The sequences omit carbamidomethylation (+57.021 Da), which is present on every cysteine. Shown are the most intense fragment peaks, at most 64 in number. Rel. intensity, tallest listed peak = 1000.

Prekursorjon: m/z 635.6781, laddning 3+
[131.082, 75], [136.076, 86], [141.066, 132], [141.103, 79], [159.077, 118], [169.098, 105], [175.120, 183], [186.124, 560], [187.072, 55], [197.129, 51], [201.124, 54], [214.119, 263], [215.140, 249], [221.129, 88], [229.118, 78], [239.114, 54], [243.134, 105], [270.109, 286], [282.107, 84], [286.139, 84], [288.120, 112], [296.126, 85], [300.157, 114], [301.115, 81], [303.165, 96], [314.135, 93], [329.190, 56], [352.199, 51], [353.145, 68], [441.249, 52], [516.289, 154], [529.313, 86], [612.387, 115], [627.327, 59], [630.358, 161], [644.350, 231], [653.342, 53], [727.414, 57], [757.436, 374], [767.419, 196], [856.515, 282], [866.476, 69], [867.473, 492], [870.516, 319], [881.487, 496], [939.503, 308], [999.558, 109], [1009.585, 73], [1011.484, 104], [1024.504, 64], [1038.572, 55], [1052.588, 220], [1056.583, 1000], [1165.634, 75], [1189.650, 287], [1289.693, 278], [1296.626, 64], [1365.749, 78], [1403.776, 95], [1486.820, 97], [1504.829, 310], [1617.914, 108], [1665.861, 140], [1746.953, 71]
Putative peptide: GTEITLTHLATHTSGLPR
Estimated confidence: 0.99
Not ruled out: none
Precursor error: +0.5 ppm
Matched intensity: 28%
Neutral mass: 1904.012 Da
Annotation: [(175.120, "y1"), (529.313, "y5"), (630.358, "y6"), (767.419, "y7"), (939.503, "y9"), (1052.588, "y10"), (1189.650, "y11"), (1403.776, "y13"), (1504.829, "y14"), (1617.914, "y15"), (1746.953, "y16"), (159.077, "b2"), (288.120, "b3"), (1486.820, "y14-H2O"), (141.066, "b2-H2O"), (270.109, "b3-H2O"), (131.082, "a2"), (352.199, "int LTH")]

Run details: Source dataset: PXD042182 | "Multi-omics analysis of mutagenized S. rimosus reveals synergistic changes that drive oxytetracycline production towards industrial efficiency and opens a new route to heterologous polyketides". The biological material was derived from Streptomyces rimosus subsp. rimosus. The sample: material: cells. Proteolysis was carried out with trypsin. Mass spectrometer: Q Exactive HF. The software merged each recognised isotope cluster into one peak at charge 1.